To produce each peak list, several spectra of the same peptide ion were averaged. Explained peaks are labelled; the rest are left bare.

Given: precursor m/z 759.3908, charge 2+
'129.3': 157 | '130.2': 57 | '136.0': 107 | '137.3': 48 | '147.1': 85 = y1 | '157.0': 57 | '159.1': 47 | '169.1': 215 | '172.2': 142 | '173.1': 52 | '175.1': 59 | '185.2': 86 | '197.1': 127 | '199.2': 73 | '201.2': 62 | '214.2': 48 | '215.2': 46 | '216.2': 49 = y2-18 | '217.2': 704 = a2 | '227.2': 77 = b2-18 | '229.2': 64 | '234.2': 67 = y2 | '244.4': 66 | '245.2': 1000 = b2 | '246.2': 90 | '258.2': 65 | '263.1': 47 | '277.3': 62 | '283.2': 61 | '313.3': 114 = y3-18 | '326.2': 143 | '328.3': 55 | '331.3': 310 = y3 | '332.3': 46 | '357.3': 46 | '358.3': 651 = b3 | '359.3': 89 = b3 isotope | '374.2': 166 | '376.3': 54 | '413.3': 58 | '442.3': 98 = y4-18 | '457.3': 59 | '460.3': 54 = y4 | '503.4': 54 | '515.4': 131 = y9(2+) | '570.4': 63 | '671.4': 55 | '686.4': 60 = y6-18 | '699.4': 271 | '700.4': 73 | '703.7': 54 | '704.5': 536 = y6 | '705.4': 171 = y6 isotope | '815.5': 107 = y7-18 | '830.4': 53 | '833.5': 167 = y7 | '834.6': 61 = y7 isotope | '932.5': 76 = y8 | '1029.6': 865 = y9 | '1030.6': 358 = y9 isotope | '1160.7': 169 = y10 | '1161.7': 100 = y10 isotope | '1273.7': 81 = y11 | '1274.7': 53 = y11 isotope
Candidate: MLLMPVEPFEPSK
Confidence in the match: near certain, 99%
Mods: none; Share of listed intensity explained: 67%; Bonds covered: 10 of 12

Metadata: The biological material was derived from Zea mays. These are HCD spectra. MS2 resolution: low (0.5 m/z tolerance).